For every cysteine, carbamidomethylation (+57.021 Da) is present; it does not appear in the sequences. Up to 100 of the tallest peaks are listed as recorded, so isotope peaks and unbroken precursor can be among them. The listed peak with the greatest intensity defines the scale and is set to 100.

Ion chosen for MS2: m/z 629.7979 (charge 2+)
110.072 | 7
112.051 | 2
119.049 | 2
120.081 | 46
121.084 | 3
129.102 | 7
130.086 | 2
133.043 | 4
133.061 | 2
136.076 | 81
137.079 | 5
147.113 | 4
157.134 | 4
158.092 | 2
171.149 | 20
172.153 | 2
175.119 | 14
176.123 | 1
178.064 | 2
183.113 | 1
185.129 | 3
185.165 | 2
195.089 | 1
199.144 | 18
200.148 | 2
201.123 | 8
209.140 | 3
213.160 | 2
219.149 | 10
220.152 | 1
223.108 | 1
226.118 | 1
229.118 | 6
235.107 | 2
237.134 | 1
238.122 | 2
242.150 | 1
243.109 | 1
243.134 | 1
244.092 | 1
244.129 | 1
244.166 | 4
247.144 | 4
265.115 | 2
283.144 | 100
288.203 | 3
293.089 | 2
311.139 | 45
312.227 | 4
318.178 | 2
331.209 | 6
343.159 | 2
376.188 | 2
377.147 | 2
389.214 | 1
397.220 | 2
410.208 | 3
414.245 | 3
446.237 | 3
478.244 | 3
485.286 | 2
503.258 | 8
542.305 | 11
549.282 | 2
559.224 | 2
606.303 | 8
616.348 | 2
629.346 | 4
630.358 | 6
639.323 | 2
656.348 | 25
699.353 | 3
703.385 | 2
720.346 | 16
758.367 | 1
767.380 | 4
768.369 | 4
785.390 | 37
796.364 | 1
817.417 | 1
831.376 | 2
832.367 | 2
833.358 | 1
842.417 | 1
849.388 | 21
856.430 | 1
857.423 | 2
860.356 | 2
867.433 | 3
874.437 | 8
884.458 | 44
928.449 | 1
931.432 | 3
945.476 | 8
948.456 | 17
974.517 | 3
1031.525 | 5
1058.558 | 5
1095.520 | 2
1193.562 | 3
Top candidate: YFVENGAM(ox)GVR
How sure: 0.99
Modified residues: oxidation on M8; Formula: C55H83N15O17S; Calculated monoisotopic mass: 1257.5812 Da; Share of listed intensity explained: 73%; Bonds covered: 9 of 10; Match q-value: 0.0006; Protein: T-complex protein 1 subunit alpha (LOC118269738, A0A2H1X176); Residues: 302-312; Taxon: Spodoptera frugiperda; Precursor neutral mass: 1257.581 Da; Order not fixed by the main ion series: G9-V10
What each peak is: a2 (283.144) | imm(Y) (136.076) | imm(F) (120.081) | b2 (311.139) | y9-CH4SO (884.458) | y8-CH4SO (785.390) | y7-CH4SO (656.348) | y8 (849.388) | y9 (948.456) | y7 (720.346) | y1 (175.119) | y6-CH4SO (542.305) | int. FV-CO (219.149) | y6 (606.303) | int. VE-CO (201.123) | y3 (331.209) | int. VE (229.118) | y10-CH4SO (1031.525) | imm(Y) iso1 (137.079) | int. FV (247.144) | y4 (478.244) | imm(F) iso1 (121.084) | b3 (410.208) | y9-NH3 (931.432) | y4-CH4SO (414.245) | y5 (549.282) | y8-NH3 (832.367) | y5-CH4SO (485.286) | y8-H2O (831.376) | y1-NH3 (158.092) | y10 (1095.520) | int. FVE (376.188) | int. VEN (343.159) | int. NGA (243.109) | int. FV-CO iso1 (220.152) | int. EN (244.092) | y1 iso1 (176.123)

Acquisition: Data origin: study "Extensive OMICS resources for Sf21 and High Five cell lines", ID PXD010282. Species in the dataset: Spodoptera frugiperda and Trichoplusia ni. Sample conditions: strain: Sf21; material: cells; extract: tryptic peptides, high pH reversed-phase prefractionated; method: MaxQuant Andromeda peak list, HCD FTMS. The proteins were cleaved with trypsin. Fragment peaks have been charge-reduced to 1+ wherever their charge could be determined.